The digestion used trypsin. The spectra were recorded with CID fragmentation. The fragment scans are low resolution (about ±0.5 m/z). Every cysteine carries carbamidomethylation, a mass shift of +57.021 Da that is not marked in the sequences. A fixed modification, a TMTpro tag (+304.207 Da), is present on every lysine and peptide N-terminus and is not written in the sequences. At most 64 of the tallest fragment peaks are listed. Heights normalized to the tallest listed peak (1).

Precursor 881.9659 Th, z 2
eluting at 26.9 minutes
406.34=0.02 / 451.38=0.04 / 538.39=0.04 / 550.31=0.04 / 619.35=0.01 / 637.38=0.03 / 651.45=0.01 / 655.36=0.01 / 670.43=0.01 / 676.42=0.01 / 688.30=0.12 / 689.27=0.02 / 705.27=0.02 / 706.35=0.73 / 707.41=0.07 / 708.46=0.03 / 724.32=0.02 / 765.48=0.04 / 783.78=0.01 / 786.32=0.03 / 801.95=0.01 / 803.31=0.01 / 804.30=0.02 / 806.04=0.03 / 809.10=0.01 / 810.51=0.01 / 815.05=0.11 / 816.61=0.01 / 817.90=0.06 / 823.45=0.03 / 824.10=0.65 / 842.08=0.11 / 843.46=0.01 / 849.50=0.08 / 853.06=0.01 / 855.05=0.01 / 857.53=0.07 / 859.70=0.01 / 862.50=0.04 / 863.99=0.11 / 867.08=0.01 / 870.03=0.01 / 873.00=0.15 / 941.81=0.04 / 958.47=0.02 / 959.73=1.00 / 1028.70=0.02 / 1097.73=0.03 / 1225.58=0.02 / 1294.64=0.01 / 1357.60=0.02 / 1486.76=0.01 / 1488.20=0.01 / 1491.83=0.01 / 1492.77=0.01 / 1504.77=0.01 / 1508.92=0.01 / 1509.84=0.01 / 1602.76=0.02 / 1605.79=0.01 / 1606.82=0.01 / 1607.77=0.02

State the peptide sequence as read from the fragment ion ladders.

The neutral mass calculated from the precursor m/z 881.9659 and charge 2+ is 1761.917 Da.

Series: y; read from: C-terminus; start: water plus a proton (19.018):
y1 451.38: +432.36 = K(+304.21)
y2 538.39: +87.01 = S
y3 651.45: +113.06 = L/I
y4 708.46: +57.01 = G
y5 765.48: +57.02 = G
y6 862.50: +97.02 = P
y7 959.73: +97.23 = P
Between the last y ion and the whole peptide (MH+): 803.19 = an unread stretch

Beginning at a proton (1.007), read the b ions from the N-terminus:
b? 550.31: +549.30 = a gap (could be M + N, after taking off the terminal +304.21, in either order)
b? 637.38: +87.07 = S

b 637.38 plus y 959.73 differs from the neutral mass plus two protons by 166.82 = an unread stretch

From these steps alone: <gap 549.30>S<gap 166.82>PPGGLSK. L stands for leucine or isoleucine, which have the same mass.

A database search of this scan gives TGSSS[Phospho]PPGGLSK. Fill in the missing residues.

The gap of 549.30 is [TMTpro]-TGS, calculated 549.308.
The gap of 166.82 is S[Phospho], calculated 166.998.
Calculated mass 1761.916 Da; observed 1761.917 Da.

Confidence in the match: 98%
Fragment assignments:
451.38  y1
538.39  y2
651.45  y3
708.46  y4
765.48  y5
862.50  y6
959.73  y7
550.31  b3
637.38  b4
1028.70  y8-H3PO4
706.35  b5-H3PO4
786.32  b5-H2O
873.00  parent-H2O++
707.41  b5-H3PO4 isotope